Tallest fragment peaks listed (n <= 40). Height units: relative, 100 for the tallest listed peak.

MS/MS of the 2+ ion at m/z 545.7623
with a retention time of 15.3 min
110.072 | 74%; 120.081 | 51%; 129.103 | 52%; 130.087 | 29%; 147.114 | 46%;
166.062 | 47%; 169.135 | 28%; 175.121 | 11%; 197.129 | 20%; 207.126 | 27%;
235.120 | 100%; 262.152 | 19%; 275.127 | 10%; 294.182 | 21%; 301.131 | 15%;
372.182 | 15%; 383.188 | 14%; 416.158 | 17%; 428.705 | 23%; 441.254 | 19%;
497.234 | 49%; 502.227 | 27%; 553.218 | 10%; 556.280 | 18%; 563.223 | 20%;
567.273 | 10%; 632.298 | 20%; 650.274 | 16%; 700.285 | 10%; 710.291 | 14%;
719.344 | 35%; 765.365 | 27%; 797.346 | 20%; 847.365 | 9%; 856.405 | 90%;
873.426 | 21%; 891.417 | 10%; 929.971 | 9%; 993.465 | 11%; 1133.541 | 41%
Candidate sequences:
- PHHYDFFK (very strong, 99%)
Error: +6.3 ppm; Intensity explained: 68%; Backbone bonds with an ion: 7 of 7; Protein match: Acetyl-coenzyme A carboxylase carboxyl transferase subunits beta/alpha (C3Y92_14705, A0A4P6HMF1); Location: 301-308; Residues whose order the peaks leave open: none
Fragment ions: {"147.114": "y1", "294.182": "y2", "441.254": "y3", "556.280": "y4", "719.344": "y5", "856.405": "y6", "428.705": "y6++", "993.465": "y7", "497.234": "y7++", "235.120": "b2", "372.182": "b3", "650.274": "b5", "797.346": "b6", "129.103": "y1-H2O", "130.087": "y1-NH3", "207.126": "a2", "275.127": "int HH", "301.131": "int HY", "416.158": "int HYD", "553.218": "int HHYD", "110.072": "H immonium", "120.081": "F immonium"}

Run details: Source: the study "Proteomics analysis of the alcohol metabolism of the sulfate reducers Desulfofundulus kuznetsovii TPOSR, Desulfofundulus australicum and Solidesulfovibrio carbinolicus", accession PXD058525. Mid-exponential cells pelleted, sonicated, reduced (DTT), urea-denatured, acrylamide-alkylated, protein aggregation capture on magnetic beads, on-bead trypsin digestion, C8 cleanup; label-free nLC-MS/MS on Orbitrap Exploris 480. Sample details: material: cells; genotype: wild type; treatment: electron donor: ethanol; dose: 20 mM; medium: sulfate basal medium with cobalt and vitamin B12; time: mid-exponential phase. The proteins were cleaved with trypsin. Recorded with HCD fragmentation (instrument: Orbitrap Exploris 480).